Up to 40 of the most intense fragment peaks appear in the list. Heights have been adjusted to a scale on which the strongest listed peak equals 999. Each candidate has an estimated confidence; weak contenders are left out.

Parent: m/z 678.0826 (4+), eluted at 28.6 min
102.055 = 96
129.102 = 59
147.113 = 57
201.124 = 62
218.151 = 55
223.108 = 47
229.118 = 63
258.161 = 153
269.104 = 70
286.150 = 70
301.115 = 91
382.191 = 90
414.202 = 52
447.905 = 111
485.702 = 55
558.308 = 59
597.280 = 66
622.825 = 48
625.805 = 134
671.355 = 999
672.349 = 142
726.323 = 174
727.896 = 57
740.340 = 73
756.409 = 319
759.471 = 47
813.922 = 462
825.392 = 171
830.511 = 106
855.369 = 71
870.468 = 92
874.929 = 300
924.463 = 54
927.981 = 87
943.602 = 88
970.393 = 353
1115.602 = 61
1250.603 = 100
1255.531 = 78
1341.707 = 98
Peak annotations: y13(2+) (671.355), y16(2+) (813.922), b8 (970.393), y15(2+) (756.409), b6 (726.323), y13(3+) (447.905), y13 (1341.707), immonium E (102.055), y17(2+) (870.468), b3 (382.191), y18(2+) (927.981), b11 (1255.531), b7 (855.369), b2 (269.104), b5 (597.280), int(DL) (229.118), y2-NH3 (201.124), y11 (1115.602), y11(2+) (558.308), y1-H2O (129.102), y14(2+) (727.896), y1 (147.113), b8(2+) (485.702), y2 (218.151), y12(2+) (622.825)
Assignment: MHLTNEEDLDGLPEGEKEAAAQLAK
Reliability: 99%
Formula: C114H185N31O43S | Precursor error: +1.8 ppm | Cleavages seen: 14 of 24 | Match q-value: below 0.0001 | Precursor neutral mass: 2708.301 Da | Order not shown by the fragments: M1-H2, T4-N5, G15-L23
Likely also present: DNALLASGLLNKK (2+), giving b3 (301.115), b4 (414.202), y7 (759.471), y8 (830.511), y9 (943.602)

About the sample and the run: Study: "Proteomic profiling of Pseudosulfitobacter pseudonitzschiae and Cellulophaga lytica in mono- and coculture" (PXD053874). The study covers Cellulophaga lytica and Pseudosulfitobacter pseudonitzschiae. Cleavage enzyme: trypsin. Which instrument and fragmentation? Orbitrap Exploris 480 and HCD.